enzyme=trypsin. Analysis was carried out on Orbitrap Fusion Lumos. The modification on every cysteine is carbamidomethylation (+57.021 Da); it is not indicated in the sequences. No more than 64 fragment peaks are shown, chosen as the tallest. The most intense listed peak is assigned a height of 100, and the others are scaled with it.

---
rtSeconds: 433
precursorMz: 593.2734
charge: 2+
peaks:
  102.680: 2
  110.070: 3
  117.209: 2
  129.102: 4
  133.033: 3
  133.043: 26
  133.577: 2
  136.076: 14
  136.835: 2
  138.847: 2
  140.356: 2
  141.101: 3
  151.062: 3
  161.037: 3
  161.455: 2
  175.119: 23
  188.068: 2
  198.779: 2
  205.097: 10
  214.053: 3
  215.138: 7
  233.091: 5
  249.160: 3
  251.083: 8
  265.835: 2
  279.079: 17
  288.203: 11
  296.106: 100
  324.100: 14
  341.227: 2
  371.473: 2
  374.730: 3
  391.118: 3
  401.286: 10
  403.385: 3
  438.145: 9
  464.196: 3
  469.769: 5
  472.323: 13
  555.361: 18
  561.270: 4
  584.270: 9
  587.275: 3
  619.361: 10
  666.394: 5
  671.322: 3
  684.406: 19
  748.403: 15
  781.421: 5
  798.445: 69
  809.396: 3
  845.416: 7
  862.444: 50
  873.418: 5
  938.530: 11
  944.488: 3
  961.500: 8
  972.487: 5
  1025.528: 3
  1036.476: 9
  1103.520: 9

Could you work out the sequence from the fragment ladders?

The precursor has m/z 593.2734 and charge 2+, which gives a neutral mass of 1184.532 Da.

y ions, from the C-terminus, starting at water plus a proton (19.018):
y1 175.119: +156.101 = R
y2 288.203: +113.084 = L/I
y3 401.286: +113.083 = L/I
y4 472.323: +71.037 = A
y5 619.361: +147.038 = M(+15.99)
y6 748.403: +129.042 = E
y7 862.444: +114.041 = N
From the last y ion to the intact peptide (MH+): 323.10 = a mass that would fit C(+57.02) + Y

Reading the b ions from the N-terminus, with a proton (1.007) as the start:
b2 324.100: +323.093 = a mass that would fit C(+57.02) + Y
b3 438.145: +114.045 = N

Sequence with mass gaps: <gap 323.093>NEM(ox)ALLR. L is written for L/I.

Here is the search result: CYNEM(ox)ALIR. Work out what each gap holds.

323.093: C(cam)Y, 323.094 by calculation
Total: 1184.532 Da calculated, 1184.532 Da from the precursor.

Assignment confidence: near certain, 99%
What each peak is: a1+ (133.043), imm(Y) (136.076), y1+ (175.119), y2+ (288.203), a2+ (296.106), b2+ (324.100), y3+ (401.286), b3+ (438.145), y4+ (472.323), y5-CH4SO+ (555.361), precursor-CH4SO++ (561.270), precursor-H2O++ (584.270), y5+ (619.361), y6-CH4SO+ (684.406), y6+ (748.403), y7-CH4SO+ (798.445), y7-NH3+ (845.416), y7+ (862.444)